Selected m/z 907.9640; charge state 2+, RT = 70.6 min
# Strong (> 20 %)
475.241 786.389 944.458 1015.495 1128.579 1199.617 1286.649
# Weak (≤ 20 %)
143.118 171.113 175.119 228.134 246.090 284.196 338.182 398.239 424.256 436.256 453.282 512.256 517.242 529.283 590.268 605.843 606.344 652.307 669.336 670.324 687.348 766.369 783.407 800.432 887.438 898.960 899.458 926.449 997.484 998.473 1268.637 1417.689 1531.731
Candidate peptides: {"GLLNMSAIAGTPVDHYR": "99%"}
Elemental formula: C79H127N23O24S | Monoisotopic mass: 1813.9145 Da | Precursor error: -0.6 ppm | Matched intensity: 94% | Backbone bonds with an ion: 14 of 16 | Protein match: Malate dehydrogenase (Oxaloacetate-decarboxylating) (NADP(+))., Phosphate acetyltransferase (Pden_2224, A1B472) | Organism: Paracoccus denitrificans | Neutral mass: 1813.913 Da
Annotation: y1 (175.119), y2 (338.182), y3 (475.241), y4 (590.268), y6 (786.389), y7 (887.438), y8 (944.458), y9 (1015.495), y10 (1128.579), y11 (1199.617), y12 (1286.649), y13 (1417.689), y14 (1531.731), y14²⁺ (766.369), b2 (171.113), b3 (284.196), b4 (398.239), b5 (529.283), b7 (687.348), b8 (800.432), y8-H2O (926.449), y9-H2O (997.484), y9-NH3 (998.473), y12-H2O (1268.637), b5-NH3 (512.256), b7-H2O (669.336), b7-NH3 (670.324), b8-NH3 (783.407), a2 (143.118), parent-H2O²⁺ (898.960), parent-NH3²⁺ (899.458), internal LN (228.134), internal NM (246.090)

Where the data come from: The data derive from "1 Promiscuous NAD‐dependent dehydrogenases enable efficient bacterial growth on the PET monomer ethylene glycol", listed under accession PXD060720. The sample material stems from Paracoccus denitrificans SD1. Experimental condition: material: cells. Protease: trypsin. Mass spectrometer: Orbitrap Exploris 480. Fragmentation method: HCD.